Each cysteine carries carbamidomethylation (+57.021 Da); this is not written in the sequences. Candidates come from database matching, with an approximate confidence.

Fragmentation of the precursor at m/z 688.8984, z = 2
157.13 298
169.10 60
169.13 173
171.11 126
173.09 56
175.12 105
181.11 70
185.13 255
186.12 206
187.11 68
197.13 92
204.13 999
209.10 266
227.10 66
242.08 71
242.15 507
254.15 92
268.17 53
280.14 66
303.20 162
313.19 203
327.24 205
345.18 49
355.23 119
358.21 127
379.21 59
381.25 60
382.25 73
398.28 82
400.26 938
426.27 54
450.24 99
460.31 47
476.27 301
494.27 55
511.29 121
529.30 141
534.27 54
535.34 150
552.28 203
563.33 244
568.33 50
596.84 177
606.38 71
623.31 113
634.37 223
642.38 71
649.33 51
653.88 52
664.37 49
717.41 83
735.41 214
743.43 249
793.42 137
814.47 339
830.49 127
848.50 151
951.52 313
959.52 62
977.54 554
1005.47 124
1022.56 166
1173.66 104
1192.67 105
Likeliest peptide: ALGLAHATIEPVGK
How sure: 0.99
Mass error: -0.1 ppm
Intensity explained: 83%
Backbone bonds with an ion: 11 of 13
From protein: PAN domain protein (SPO0133, Q5LWT4)
Order not fixed by the main ion series: A1-L2, G13-K14
Annotation:
a(2): 157.13
int. PV-CO: 169.13
int. LG: 171.11
int. AT: 173.09
int. AH-CO: 181.11
b(2): 185.13
y(2)-H2O: 186.12
y(2)-NH3: 187.11
int. PV: 197.13
y(2): 204.13
int. AH: 209.10
int. EP: 227.10
b(3): 242.15
int. PVG: 254.15
int. AHA: 280.14
y(3): 303.20
a(4): 327.24
b(4): 355.23
int. GLAH: 379.21
y(4)-H2O: 382.25
a(5): 398.28
y(4): 400.26
b(5): 426.27
y(9)(2+): 476.27
y(5)-H2O: 511.29
y(5): 529.30
a(6): 535.34
b(6): 563.33
y(11)(2+): 568.33
y(12)(2+): 596.84
b(7): 634.37
y(6): 642.38
b(8)-H2O: 717.41
b(8): 735.41
y(7): 743.43
y(8): 814.47
b(9)-H2O: 830.49
b(9): 848.50
y(9): 951.52
b(10)-H2O: 959.52
b(10): 977.54
y(10): 1022.56
b(12): 1173.66
y(12): 1192.67

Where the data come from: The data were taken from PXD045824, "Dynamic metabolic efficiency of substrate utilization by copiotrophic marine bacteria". The study covers Alteromonas macleodii and Ruegeria pomeroyi DSS-3. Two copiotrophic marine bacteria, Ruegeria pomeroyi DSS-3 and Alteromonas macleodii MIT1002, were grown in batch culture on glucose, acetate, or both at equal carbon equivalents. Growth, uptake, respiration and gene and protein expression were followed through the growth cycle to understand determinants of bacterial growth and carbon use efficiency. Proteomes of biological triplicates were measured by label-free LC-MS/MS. The sample: strain: DSS-3; material: cells; medium: acetate. Digest: trypsin. Spectra from Orbitrap Fusion.